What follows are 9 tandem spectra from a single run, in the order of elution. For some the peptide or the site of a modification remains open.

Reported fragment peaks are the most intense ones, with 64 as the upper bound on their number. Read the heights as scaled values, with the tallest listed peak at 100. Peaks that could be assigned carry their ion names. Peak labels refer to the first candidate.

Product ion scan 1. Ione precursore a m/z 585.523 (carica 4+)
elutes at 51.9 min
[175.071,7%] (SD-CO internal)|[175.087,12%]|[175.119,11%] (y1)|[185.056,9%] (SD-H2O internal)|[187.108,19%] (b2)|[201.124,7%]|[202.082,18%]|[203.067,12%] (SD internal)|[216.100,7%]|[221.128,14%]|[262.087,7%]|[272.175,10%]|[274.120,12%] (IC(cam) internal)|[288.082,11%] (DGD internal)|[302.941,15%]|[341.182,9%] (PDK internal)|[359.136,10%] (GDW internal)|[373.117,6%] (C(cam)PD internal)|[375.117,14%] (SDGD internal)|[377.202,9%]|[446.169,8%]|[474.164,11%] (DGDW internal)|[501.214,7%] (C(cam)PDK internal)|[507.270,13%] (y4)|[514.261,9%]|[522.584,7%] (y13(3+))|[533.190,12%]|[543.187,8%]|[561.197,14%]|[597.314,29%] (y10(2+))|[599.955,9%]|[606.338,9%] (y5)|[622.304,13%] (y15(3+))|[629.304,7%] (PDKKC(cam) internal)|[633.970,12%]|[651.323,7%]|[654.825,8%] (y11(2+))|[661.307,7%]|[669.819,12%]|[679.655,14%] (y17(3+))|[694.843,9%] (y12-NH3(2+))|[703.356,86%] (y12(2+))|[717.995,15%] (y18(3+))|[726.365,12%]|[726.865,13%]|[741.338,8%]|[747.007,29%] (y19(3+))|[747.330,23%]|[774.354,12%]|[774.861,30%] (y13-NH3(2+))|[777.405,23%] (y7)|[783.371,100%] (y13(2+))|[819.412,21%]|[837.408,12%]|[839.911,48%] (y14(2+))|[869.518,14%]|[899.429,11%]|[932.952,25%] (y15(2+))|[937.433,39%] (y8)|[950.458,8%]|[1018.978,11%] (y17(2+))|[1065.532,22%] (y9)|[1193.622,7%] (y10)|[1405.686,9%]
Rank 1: VSDGDWIC(cam)PDKKC(cam)GNVNFAR isolated at M+1, 99%
Chemical formula: C99H152N30O32S2; Calculated mass: 2337.0630 Da; Explained intensity: 67%; Protein match: Zinc finger Ran-binding domain-containing protein 2 (ZRANB2, O95218); Location: 8-27; Residues whose order the peaks leave open: G4-D5, G14-N15, N17-A19

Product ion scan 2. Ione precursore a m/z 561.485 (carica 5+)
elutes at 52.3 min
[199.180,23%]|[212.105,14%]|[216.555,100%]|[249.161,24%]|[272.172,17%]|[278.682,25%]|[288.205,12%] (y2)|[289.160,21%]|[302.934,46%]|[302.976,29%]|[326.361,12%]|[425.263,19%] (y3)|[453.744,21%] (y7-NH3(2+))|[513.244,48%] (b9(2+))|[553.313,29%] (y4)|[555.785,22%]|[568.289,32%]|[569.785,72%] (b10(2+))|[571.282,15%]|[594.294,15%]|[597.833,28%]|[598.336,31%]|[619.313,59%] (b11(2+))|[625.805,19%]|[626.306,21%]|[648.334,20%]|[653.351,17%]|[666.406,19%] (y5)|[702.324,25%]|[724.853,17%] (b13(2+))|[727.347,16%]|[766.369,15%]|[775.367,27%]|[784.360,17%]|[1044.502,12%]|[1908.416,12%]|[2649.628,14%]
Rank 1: MC(cam)VGNRHGLLVPNNTTDQELQHIR isolated at M+1, 90%
Chemical formula: C116H192N40O37S2; Calculated mass: 2801.3813 Da; Explained intensity: 31%; Protein match: Eukaryotic translation initiation factor 6 (EIF6, P56537); Location: 62-85; Residues whose order the peaks leave open: M1-L9, P12-N13, N14-E19, I23-R24

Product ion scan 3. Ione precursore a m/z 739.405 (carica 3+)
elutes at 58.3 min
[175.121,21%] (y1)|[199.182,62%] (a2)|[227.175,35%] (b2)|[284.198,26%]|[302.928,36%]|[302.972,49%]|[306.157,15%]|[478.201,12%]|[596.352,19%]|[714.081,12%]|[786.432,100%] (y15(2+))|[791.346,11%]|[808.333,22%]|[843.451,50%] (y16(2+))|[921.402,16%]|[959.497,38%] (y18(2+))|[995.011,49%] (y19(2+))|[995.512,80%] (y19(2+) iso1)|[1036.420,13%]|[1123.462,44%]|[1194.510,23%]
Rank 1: ILATMNPGGDFGKKELSPALR isolated at M+1, 90%
Chemical formula: C98H163N27O29S; Calculated mass: 2214.1831 Da; Explained intensity: 59%; Protein match: Midasin (MDN1, Q9NU22); Location: 1517-1537; Residues whose order the peaks leave open: T4-M5, P7-L20

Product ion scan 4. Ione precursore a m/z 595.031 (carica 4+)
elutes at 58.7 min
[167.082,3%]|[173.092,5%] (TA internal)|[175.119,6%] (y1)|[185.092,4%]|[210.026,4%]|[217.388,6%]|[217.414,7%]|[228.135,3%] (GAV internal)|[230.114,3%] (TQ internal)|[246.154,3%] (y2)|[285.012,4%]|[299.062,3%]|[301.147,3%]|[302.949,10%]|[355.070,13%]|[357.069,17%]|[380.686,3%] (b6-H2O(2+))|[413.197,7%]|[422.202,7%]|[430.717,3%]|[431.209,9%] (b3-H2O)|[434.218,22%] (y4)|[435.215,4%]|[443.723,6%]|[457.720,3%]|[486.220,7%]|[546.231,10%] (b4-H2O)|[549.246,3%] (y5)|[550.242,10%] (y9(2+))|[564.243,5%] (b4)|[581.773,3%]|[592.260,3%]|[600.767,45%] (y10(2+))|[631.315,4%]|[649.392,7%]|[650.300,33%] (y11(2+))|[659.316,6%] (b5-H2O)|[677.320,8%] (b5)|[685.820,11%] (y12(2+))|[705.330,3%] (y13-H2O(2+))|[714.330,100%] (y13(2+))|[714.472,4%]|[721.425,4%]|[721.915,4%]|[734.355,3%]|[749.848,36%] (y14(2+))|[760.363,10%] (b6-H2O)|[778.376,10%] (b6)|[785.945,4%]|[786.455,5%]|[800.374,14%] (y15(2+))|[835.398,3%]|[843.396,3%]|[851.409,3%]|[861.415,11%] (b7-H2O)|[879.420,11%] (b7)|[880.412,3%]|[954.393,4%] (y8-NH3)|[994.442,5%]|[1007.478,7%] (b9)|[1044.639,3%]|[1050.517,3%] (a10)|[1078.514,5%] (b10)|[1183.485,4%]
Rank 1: EYRDLTTAGAVTQCYRDMGAR, 99%
Chemical formula: C98H157N31O34S2; Calculated mass: 2376.0951 Da; Explained intensity: 70%; Protein match: Large ribosomal subunit protein eL20 (RPL18A, Q02543); Location: 96-116; Residues whose order the peaks leave open: E1-D4, Q13-R16, M18-G19

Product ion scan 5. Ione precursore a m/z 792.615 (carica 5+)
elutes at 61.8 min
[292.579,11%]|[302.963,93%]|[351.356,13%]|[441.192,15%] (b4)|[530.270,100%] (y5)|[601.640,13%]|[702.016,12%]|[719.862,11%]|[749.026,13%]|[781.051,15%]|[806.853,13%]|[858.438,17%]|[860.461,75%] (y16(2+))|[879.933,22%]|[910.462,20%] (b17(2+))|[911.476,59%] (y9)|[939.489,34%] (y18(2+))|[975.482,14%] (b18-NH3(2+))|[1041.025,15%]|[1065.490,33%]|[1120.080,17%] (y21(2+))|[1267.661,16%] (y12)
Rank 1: AMHTPKPAVGEEKDINTFLGTPVQKLDQPGNLPGSNR isolated at M+2, 55%

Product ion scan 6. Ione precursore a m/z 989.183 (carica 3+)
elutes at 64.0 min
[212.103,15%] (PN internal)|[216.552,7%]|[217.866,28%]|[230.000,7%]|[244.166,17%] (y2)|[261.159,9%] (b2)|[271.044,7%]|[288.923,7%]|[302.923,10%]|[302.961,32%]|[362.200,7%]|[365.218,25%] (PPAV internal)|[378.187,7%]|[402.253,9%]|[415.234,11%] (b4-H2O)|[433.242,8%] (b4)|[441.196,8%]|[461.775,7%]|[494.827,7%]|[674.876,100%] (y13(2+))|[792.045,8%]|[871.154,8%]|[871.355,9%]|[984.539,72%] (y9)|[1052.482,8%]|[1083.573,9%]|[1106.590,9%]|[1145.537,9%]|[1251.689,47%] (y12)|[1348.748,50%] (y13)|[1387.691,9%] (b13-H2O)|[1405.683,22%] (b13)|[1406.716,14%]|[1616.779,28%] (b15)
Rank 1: FLTALGNEKQSDTPNPPAVPLQVDSTPK isolated at M+1, 90%
Chemical formula: C131H210N34O44; Calculated mass: 2963.5240 Da; Explained intensity: 66%; Protein match: Histone-lysine N-methyltransferase SETD2 (SETD2, Q9BYW2); Location: 88-115; Residues whose order the peaks leave open: F1-L2, T3-A4, L5-T13, P14-N15, P17-V19, P20-T26, P27-K28

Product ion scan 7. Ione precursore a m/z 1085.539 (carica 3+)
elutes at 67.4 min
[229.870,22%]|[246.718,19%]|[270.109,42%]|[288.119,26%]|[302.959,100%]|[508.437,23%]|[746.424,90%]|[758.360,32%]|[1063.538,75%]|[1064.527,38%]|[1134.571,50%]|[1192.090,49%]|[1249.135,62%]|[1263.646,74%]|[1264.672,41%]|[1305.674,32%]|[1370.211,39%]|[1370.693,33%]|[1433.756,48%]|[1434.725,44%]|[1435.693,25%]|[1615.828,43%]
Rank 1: none found

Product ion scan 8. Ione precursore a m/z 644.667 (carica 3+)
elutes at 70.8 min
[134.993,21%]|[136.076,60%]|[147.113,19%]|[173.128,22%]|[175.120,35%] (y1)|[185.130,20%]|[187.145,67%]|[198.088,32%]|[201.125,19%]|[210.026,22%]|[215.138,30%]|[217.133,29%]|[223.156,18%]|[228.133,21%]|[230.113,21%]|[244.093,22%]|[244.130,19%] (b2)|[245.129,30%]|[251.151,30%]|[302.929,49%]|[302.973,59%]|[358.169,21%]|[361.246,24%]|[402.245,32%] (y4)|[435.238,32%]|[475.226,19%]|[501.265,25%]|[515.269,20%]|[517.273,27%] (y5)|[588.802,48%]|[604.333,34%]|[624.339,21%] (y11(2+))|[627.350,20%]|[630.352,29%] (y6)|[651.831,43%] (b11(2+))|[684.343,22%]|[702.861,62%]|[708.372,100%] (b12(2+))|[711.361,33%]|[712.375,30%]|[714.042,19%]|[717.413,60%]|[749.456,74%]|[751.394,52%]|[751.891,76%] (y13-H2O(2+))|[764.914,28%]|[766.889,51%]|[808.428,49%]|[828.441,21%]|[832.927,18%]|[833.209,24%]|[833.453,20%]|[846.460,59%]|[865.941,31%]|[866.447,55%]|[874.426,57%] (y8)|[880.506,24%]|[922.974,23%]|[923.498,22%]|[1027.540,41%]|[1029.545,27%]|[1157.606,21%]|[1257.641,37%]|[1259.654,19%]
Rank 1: KN(deam)APC(cam)ILFIDEIDAVGR, 40%

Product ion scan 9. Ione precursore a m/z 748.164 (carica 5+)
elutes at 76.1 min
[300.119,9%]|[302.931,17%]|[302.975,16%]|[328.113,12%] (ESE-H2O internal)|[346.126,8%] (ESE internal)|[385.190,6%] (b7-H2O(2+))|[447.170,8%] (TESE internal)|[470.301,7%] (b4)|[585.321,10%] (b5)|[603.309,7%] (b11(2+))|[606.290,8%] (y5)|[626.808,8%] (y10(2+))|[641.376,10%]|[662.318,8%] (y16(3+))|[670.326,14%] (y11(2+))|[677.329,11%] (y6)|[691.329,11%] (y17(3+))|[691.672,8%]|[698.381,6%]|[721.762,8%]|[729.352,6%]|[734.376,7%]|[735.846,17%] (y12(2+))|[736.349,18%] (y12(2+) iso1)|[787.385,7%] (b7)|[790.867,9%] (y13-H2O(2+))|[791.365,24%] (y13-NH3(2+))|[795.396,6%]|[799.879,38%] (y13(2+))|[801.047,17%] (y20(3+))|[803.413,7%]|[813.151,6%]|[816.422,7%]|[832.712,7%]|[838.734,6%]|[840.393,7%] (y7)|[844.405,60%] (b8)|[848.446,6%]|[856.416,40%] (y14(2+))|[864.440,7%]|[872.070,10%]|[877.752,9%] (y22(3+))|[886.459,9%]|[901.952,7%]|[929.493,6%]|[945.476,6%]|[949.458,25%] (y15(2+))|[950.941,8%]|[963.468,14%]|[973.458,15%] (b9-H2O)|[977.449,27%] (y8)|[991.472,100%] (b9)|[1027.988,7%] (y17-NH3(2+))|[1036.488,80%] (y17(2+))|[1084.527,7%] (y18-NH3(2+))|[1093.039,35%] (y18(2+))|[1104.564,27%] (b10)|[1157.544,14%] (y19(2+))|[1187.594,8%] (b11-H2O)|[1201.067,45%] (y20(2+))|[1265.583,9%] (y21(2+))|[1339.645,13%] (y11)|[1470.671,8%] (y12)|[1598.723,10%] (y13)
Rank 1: KIDLDSDGFLTESELSSWIQMSFKHYAMQEAK isolated at M+2, 99%
Chemical formula: C166H252N40O54S2; Calculated mass: 3733.7644 Da; Explained intensity: 80%; Protein match: Reticulocalbin-2 (RCN2, Q14257); Location: 72-103; Residues whose order the peaks leave open: K1-L4, S6-D7, F23-K24, M28-K32

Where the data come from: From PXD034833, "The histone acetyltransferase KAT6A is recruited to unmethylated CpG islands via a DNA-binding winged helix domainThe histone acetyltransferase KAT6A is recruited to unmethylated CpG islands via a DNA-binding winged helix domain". Derived from Homo sapiens. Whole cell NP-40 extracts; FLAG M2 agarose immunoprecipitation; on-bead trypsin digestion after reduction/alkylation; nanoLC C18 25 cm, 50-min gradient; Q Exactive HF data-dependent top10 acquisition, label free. Sample conditions: strain: HEK293; material: cells; extract: FLAG immunoprecipitation. Peptides were produced with trypsin as the protease. Acquisition details: instrument Q Exactive HF, fragmentation HCD.